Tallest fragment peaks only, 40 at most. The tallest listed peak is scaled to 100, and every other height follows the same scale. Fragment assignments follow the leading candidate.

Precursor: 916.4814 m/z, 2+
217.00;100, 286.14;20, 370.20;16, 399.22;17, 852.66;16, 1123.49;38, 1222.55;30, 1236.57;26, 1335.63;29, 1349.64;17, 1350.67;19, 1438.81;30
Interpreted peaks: 1236.57 = y11 | 370.20 = b4
Top candidate: ANLAILGEENGDFTLVR 0.60

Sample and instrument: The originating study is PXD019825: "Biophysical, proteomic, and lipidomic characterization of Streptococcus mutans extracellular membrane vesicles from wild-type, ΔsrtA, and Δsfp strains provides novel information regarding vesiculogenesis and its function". Organism of origin: Streptococcus mutans serotype C. Sample details: material: cytoplasmic membrane; medium: Terleckyj defined medium; genotype: sfp deletion. Peptides were generated by digestion with trypsin. The spectra were recorded on Q Exactive HF.